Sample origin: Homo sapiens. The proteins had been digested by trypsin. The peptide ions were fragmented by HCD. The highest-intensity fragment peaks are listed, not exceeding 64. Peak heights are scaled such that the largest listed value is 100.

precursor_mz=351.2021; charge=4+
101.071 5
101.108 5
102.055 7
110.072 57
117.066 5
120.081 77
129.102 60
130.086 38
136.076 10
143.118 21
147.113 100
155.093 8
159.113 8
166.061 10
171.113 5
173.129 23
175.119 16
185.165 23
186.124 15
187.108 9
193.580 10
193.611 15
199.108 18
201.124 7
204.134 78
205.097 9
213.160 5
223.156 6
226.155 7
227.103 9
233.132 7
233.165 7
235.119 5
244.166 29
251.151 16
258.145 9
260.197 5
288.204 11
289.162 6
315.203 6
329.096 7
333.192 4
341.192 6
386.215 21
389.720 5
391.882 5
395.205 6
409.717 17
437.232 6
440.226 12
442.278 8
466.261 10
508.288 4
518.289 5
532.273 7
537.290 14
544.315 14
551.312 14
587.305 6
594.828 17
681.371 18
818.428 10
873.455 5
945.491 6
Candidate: IVSGIIHHTQAPK isolated at M+1
Match confidence: 0.90
Mods: none
Elemental formula: C63H105N19O17
Explained intensity: 45%
Bonds covered: 9 of 12
From protein: Myotubularin-related protein 12 (MTMR12, Q9C0I1)
Order taken from the database: I1-V2, G4-I5, T9-Q10
Explained peaks:
mz,ion
147.113,y1
129.102,y1-H2O
110.072,immonium H
130.086,y1-NH3
244.166,y2
185.165,a2
681.371,y6
409.717,y7++
594.828,y11++
551.312,y10++
544.315,y5
818.428,y7
466.261,y8++
258.145,int(SGI)
226.155,y2-H2O
341.192,y6++
315.203,y3
101.071,immonium Q
213.160,b2
101.108,immonium K